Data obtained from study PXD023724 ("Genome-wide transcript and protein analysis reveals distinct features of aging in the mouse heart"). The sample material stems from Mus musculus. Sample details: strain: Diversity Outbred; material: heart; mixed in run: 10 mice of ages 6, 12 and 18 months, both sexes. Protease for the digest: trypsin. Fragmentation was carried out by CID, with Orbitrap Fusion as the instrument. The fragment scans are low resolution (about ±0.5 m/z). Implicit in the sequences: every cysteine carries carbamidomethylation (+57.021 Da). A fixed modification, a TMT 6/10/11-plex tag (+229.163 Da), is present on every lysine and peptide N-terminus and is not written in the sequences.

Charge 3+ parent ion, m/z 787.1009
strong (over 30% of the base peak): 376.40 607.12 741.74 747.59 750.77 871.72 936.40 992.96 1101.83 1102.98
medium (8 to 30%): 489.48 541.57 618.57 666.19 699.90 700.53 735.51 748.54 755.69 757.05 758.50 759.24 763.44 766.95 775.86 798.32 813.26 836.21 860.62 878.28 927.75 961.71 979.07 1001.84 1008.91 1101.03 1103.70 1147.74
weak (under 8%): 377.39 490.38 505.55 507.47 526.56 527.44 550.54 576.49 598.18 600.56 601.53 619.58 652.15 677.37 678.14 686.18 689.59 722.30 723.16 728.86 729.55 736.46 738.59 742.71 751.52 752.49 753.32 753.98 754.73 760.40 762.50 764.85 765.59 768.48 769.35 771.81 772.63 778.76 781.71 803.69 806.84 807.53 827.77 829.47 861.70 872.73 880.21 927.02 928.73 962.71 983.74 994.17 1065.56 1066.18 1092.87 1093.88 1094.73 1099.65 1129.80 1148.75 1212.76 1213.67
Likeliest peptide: SHFPQSWLWTIEELK
Certainty: 99%
Other possibilities: none
Error: +1.3 ppm; Explained intensity: 54%; Bonds covered: 9 of 14; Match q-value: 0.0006; Protein match: Complement C3 (C3, P01027); Order not fixed by the main ion series: S1-F3, P4-W7
Peak identities: 376.40: y1, 489.48: y2, 618.57: y3, 747.59: y4, 860.62: y5, 961.71: y6, 1147.74: y7, 880.21: y12^2+, 1099.65: b7, 1212.76: b8, 607.12: b8^2+, 699.90: b9^2+, 750.77: b10^2+, 871.72: b12^2+, 936.40: b13^2+, 992.96: b14^2+, 729.55: y4-H2O, 758.50: y10-H2O^2+, 541.57: b7-H2O^2+, 741.74: b10-H2O^2+, 377.39: y1 iso1, 490.38: y2 iso1, 619.58: y3 iso1, 748.54: y4 iso1, 861.70: y5 iso1, 962.71: y6 iso1, 1148.75: y7 iso1, 1213.67: b8 iso1